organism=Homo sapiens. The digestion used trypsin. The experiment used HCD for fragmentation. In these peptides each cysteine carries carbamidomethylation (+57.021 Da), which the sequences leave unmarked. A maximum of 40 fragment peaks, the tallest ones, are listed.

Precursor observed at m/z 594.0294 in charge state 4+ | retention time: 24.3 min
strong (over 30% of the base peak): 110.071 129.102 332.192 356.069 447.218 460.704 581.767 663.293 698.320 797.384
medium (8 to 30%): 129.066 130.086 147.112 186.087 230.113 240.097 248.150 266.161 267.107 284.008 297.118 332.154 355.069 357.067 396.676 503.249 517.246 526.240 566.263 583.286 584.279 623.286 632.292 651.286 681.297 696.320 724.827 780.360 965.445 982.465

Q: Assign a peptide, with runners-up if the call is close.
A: HKMEHEQIETQGQVNHN[+0.9840]GQK
Probability correct: 98%
Other contenders: none found

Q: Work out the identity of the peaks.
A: imm H (110.07); y6 (698.32); y3 (332.19); b7^2 (460.70); y1-18 (129.10); b9^2 (581.77); y4 (447.22); y7 (797.38); b8^2 (517.25); b10-18^2 (623.29); b6^2 (396.68); b5^2 (332.15); y9 (982.47); y5 (584.28); y1 (147.11); b10^2 (632.29); b4 (526.24); internal QG (186.09); b11^2 (696.32); y1-17 (130.09); y7-17 (780.36); internal EH (267.11); b2-18 (248.15); b12^2 (724.83); internal TQ (230.11); y9-17 (965.45); b2 (266.16)